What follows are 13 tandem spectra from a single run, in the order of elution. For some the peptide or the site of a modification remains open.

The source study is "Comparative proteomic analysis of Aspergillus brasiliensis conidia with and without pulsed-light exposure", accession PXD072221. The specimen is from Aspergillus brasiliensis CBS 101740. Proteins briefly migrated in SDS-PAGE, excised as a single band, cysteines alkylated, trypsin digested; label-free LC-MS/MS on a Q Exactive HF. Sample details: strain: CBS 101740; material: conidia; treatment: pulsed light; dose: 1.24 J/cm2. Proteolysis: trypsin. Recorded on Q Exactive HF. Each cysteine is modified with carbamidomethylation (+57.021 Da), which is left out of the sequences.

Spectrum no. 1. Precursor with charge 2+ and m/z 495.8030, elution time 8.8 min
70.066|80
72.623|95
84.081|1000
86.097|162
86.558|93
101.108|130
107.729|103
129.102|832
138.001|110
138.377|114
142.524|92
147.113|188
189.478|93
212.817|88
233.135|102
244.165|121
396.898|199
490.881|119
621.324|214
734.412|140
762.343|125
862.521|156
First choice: KKLPEFTK
Posterior probability: 85%
Competing matches: other (confidence 15%)
Chemical formula: C47H79N11O12; Theoretical neutral mass: 989.5910 Da; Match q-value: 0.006
Interpreted peaks: imm. P (70.066), imm. K-NH3 (84.081), imm. L/I (86.097), a1 (101.108), y1-H2O (129.102), y1 (147.113), y5 (621.324), y6 (734.412)

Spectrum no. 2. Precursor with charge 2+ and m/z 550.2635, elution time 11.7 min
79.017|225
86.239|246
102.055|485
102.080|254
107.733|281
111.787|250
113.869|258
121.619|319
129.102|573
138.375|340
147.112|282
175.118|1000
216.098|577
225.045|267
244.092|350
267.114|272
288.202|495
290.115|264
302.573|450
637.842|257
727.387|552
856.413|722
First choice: unassigned

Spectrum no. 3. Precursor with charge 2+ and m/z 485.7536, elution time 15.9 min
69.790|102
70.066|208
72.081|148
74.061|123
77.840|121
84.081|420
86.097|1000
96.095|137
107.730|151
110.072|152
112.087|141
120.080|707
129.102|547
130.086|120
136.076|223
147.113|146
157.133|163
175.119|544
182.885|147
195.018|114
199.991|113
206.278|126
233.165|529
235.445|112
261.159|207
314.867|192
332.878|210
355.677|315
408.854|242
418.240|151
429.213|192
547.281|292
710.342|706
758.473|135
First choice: LFYEKDR
Posterior probability: 85%
Competing matches: other (confidence 15%)
Chemical formula: C45H67N11O13; Theoretical neutral mass: 969.4920 Da; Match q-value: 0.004
Interpreted peaks: imm. K-NH3 (84.081), imm. L/I (86.097), imm. R-NH3 (112.087), imm. F (120.080), imm. Y (136.076), y1 (175.119), a2 (233.165), b2 (261.159), y5^2+ (355.677), y3 (418.240), y6^2+ (429.213), y4 (547.281), y5 (710.342)

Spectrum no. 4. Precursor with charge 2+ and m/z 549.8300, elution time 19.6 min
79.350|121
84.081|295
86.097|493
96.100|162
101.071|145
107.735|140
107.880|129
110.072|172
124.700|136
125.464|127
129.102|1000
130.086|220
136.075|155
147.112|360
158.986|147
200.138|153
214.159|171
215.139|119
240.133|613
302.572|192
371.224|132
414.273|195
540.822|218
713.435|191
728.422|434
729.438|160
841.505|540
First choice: EKLTVNGPIK
Posterior probability: 90%
Chemical formula: C49H87N13O15; Theoretical neutral mass: 1097.6445 Da; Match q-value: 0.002
Interpreted peaks: imm. K-NH3 (84.081), imm. L/I (86.097), y1-H2O (129.102), y1-NH3 (130.086), y1 (147.112), b2-H2O (240.133), b3 (371.224), y4 (414.273), precursor-H2O^2+ (540.822), y7 (728.422), y8 (841.505)

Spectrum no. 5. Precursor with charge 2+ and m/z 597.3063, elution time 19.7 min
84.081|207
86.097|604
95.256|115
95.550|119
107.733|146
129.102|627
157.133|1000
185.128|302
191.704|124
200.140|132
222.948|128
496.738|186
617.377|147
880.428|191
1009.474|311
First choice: AIEEAEKEFK
Posterior probability: 60%
Competing matches: other (confidence 40%)
Interpreted peaks: imm. K-NH3 (84.081), imm. L/I (86.097), y1-H2O (129.102), a2 (157.133), b2 (185.128), y8-NH3^2+ (496.738), y7 (880.428), y8 (1009.474)

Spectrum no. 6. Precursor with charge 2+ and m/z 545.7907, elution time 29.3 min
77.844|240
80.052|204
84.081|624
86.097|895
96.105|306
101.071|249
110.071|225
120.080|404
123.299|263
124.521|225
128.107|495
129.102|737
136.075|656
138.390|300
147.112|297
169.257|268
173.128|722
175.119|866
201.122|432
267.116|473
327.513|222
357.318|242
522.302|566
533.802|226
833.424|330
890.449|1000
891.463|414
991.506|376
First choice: unknown

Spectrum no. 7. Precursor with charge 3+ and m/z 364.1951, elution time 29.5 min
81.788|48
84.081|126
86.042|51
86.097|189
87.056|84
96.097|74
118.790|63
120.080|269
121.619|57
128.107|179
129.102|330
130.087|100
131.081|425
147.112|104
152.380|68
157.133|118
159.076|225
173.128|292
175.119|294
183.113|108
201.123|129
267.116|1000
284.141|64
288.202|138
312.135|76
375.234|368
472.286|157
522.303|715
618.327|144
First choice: no confident match

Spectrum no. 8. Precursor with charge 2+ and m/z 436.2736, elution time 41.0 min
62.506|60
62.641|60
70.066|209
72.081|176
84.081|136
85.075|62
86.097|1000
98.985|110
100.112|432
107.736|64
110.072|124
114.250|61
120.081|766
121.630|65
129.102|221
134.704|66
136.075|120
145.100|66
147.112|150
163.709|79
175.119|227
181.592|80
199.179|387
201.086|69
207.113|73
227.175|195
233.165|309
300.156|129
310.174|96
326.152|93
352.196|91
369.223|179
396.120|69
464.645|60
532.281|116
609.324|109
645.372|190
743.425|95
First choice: LIIYPPR
Posterior probability: 60%
Competing matches: other (confidence 40%)
Interpreted peaks: imm. P (70.066), imm. L/I (86.097), imm. Y (136.075), y1 (175.119), a2 (199.179), b2 (227.175), y3-NH3 (352.196), y3 (369.223), y4 (532.281), y5 (645.372)

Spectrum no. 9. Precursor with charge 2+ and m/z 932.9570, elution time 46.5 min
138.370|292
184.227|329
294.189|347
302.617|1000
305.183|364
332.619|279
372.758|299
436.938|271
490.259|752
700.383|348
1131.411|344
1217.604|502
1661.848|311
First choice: AAVDSGFADNSLQVGQTGK
Posterior probability: 60%
Competing matches: other (confidence 40%)
Interpreted peaks: y3 (305.183), y5 (490.259), y12 (1217.604)

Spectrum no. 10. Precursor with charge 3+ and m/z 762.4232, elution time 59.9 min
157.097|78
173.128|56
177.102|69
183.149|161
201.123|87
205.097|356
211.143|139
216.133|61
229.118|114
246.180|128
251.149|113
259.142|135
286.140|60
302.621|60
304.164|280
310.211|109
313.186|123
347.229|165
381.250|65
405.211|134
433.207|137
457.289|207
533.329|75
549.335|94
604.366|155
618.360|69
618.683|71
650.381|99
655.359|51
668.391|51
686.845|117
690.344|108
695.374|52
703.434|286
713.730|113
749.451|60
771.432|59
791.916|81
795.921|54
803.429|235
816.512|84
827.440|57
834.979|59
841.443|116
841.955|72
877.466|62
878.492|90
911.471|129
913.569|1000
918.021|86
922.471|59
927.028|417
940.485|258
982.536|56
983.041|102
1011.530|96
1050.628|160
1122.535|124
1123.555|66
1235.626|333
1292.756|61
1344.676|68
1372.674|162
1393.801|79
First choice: unknown

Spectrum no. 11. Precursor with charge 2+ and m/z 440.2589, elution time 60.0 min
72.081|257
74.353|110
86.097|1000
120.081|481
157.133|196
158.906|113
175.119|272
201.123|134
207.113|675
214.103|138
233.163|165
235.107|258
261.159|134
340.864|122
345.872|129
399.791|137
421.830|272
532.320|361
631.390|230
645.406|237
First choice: no confident match

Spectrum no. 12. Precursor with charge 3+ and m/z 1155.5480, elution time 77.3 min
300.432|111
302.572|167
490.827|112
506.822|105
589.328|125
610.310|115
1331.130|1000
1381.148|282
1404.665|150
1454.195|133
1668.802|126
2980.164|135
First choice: GASDGGIFVPHSESRFPGFDIESEELDAETLR
Posterior probability: 60%
Competing matches: other (confidence 40%)
Interpreted peaks: y5 (589.328), y23^2+ (1331.130), b26^2+ (1381.148), y12 (1404.665), y25^2+ (1454.195), y30^2+ (1668.802)

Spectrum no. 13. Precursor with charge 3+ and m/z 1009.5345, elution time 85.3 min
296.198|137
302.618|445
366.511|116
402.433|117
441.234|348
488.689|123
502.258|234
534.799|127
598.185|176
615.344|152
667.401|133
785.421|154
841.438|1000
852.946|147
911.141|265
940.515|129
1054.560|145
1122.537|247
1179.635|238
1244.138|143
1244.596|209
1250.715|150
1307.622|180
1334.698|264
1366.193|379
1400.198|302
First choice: no peptide assigned